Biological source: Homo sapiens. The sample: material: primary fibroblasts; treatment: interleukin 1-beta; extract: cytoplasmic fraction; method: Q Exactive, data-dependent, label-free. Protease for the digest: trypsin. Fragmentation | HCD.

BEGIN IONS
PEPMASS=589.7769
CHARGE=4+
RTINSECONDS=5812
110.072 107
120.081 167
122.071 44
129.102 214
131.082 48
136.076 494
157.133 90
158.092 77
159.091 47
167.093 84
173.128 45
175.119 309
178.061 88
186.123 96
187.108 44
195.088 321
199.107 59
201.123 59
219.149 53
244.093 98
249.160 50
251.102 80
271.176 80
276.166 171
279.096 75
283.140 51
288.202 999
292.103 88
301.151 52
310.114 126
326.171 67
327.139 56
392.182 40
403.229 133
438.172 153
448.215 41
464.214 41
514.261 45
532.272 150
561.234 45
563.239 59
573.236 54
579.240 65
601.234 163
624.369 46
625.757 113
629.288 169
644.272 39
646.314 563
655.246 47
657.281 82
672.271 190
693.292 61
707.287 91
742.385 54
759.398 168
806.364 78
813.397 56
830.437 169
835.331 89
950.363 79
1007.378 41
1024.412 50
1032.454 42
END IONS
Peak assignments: 110.072 = immonium H, 136.076 = immonium Y, 158.092 = y1-NH3, 167.093 = a2, 175.119 = y1, 186.123 = internal GK, 195.088 = b2, 244.093 = internal DQ, 251.102 = internal YD-CO, 271.176 = y2-NH3, 279.096 = internal YD, 288.202 = y2, 292.103 = b3-H2O, 301.151 = internal DGK, 310.114 = b3, 392.182 = internal DYI, 403.229 = y3, 438.172 = b4, 464.214 = internal YDGK, 514.261 = y4-H2O, 532.272 = y4, 573.236 = a5, 601.234 = b5, 625.757 = b11^2, 629.288 = y5-NH3, 646.314 = y5, 655.246 = b6-NH3, 672.271 = b6, 707.287 = b12^2, 759.398 = y6, 830.437 = y7, 835.331 = b7, 950.363 = b8, 1007.378 = b9
Plausible peptides: {"GHDQYAYDGKDYIALNEDLR": 0.99}
Modifications: none; Chemical formula: C103H150N28O36; Monoisotopic mass: 2355.0768 Da; Mass error: +0.7 ppm; Explained intensity: 73%; Backbone bonds with an ion: 17 of 19; Taxon: Homo sapiens